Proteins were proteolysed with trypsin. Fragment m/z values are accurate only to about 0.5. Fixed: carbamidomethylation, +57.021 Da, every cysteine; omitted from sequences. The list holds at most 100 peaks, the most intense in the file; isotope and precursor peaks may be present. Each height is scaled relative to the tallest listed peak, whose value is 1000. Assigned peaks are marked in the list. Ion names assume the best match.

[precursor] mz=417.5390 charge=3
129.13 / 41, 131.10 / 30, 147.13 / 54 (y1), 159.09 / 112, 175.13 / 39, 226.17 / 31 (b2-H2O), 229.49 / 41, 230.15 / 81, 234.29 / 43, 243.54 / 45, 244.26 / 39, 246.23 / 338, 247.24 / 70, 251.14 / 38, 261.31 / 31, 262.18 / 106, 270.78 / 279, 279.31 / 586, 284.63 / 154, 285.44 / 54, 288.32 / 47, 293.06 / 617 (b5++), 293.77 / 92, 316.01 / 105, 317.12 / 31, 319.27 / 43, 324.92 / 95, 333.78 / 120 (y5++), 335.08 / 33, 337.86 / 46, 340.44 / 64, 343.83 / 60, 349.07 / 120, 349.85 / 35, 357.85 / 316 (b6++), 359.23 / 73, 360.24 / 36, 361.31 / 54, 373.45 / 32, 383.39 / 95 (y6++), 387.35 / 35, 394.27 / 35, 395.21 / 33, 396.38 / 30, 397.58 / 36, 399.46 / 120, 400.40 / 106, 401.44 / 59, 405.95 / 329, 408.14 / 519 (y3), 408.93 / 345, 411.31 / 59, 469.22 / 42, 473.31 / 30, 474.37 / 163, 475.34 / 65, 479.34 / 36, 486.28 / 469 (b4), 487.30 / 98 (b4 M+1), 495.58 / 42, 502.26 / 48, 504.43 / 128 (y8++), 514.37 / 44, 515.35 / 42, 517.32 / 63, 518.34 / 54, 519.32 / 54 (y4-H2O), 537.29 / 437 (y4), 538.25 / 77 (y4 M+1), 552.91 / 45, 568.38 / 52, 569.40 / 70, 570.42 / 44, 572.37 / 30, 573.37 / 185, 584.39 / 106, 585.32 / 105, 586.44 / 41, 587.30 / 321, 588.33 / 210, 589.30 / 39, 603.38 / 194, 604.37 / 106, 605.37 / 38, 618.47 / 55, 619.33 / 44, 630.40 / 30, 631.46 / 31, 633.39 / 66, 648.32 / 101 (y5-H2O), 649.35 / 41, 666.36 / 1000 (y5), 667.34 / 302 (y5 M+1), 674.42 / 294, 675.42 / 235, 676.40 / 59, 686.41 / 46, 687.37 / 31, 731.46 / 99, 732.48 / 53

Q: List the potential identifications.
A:
1. DKNQVEEFNK (99%)

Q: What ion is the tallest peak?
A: The peak at m/z 666.36 is the ion y5, which here means the last 5 residues (EEFNK), charge 1+.